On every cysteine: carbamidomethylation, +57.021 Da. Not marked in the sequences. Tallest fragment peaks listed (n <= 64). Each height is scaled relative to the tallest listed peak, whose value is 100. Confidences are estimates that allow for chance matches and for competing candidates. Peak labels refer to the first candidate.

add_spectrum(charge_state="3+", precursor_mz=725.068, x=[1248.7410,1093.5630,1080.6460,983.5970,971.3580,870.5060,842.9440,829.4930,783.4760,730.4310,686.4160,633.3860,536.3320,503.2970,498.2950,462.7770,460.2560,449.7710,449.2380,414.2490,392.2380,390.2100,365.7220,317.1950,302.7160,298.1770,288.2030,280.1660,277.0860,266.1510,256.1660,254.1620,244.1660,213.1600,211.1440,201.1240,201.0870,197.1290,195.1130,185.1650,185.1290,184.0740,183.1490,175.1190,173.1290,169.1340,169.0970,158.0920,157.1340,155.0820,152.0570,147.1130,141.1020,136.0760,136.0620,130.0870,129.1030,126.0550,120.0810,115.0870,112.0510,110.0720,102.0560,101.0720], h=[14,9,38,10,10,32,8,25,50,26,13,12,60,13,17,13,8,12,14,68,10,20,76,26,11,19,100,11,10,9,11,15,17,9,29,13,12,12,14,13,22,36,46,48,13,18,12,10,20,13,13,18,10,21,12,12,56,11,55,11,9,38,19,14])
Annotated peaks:
y1 175.1190
y2 288.2030
y6 686.4160
y7 783.4760
y7²⁺ 392.2380
y8 870.5060
y9 983.5970
y10 1080.6460
y12 1248.7410
b2 254.1620
b10 1093.5630
y1-NH3 158.0920
y4-H2O 498.2950
b5-H3PO4 536.3320
b6-H3PO4 633.3860
b6-H3PO4²⁺ 317.1950
b7-H3PO4 730.4310
b7-H3PO4²⁺ 365.7220
b8-H3PO4²⁺ 414.2490
b9-H3PO4²⁺ 462.7770
int PA-CO 141.1020
int PG 155.0820
int PA 169.0970
int LS-CO 173.1290
int PL-CO 183.1490
int PP 195.1130
int LS 201.1240
int PL 211.1440
int PPA 266.1510
int PLS-H2O 280.1660
int PLS 298.1770
int PPPPA 460.2560
Putative peptide: RPKAT[Phospho]PPPPAPLSPGLIDLR
Estimated probability: 0.99
Molecular formula: C96H162N27O28P
Calculated monoisotopic mass: 2172.1820 Da
Matched intensity: 59%
Protein: Multisynthetase complex auxiliary component p43 (NCU06307, Q7SAC3)
Residues: 209-228
Precursor neutral mass: 2172.182 Da
Residues the ladder does not order: R1-P2, K3-P8, P9-A10, G15-D18

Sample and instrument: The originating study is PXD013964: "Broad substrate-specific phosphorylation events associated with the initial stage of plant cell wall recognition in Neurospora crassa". Sample: Neurospora crassa. Sample details: strain: FGSC 2489; genotype: wild type; medium: Vogel's salts, pre-grown on 2% sucrose; treatment: D-xylose; dose: 2 mM; time: 2 minute; extract: IMAC phosphopeptide enrichment. Digestion was done with trypsin. Data were collected on Q Exactive.